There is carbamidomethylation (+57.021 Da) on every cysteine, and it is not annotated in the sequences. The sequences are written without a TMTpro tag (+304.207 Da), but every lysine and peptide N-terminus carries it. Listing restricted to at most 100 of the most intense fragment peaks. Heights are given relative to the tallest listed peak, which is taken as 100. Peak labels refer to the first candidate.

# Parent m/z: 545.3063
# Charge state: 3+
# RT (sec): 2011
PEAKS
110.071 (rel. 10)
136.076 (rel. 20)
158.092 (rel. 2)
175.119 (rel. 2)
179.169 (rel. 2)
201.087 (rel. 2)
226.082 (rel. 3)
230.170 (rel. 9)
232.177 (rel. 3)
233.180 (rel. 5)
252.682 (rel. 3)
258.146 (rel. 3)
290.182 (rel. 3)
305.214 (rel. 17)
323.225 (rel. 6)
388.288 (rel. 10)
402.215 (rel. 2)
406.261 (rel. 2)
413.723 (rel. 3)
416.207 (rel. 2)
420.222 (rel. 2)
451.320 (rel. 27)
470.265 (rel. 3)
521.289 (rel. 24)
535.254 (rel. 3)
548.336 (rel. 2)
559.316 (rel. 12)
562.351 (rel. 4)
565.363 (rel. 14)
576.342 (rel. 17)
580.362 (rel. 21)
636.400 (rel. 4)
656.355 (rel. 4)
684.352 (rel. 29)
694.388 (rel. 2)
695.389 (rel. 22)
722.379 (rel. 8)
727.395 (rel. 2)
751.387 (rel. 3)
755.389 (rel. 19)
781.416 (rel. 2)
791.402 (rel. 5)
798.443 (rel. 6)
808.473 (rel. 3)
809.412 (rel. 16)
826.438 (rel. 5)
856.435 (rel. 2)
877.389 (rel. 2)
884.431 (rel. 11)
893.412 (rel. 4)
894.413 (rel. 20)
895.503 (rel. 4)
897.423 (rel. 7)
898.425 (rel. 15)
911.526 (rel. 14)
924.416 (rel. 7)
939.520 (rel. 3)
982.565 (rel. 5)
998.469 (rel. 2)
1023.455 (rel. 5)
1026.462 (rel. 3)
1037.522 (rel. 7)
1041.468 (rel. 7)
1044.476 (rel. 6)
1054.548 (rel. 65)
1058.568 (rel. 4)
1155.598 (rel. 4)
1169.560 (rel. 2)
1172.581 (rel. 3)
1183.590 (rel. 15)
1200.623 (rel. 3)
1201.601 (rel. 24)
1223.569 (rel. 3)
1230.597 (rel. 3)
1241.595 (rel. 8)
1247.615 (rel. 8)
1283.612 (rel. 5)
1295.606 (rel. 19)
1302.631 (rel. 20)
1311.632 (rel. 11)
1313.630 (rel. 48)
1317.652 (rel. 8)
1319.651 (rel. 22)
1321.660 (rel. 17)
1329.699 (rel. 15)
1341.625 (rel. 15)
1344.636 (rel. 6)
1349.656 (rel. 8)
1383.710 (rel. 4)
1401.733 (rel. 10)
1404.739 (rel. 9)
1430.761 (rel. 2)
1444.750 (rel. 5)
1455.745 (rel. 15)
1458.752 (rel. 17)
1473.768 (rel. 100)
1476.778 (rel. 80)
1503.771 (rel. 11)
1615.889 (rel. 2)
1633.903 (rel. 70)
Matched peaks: 451.320 y1; 580.362 y2; 695.389 y3; 808.473 y4; 895.503 y5; 1058.568 y6; 576.342 b2; 826.438 b4; 413.723 b4(2+); 939.520 b5; 470.265 b5(2+); 1054.548 b6; 1183.590 b7; 562.351 y2-H2O; 559.316 b2-NH3; 722.379 b3-NH3; 809.412 b4-NH3; 1037.522 b6-NH3; 798.443 a4; 911.526 a5; 1155.598 a7; 1633.903 prec; 136.076 imm Y; 305.214 intact tag
Rank 1: RDYSIDEK (firm, 99%)
Intensity explained: 32%; Precursor neutral mass: 1632.897 Da

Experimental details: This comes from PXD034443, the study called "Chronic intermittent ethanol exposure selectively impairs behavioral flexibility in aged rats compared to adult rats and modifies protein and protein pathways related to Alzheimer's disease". Material from Rattus norvegicus was analysed. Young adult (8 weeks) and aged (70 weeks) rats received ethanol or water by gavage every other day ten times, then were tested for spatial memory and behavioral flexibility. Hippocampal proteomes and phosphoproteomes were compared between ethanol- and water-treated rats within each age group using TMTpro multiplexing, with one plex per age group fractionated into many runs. Recorded for this sample: material: hippocampus; time: aged (70 weeks old at start); tmt mix: ethanol gavage and water gavage rats; fraction: 19. Enzyme used for proteolysis: trypsin. Measured on Q Exactive HF.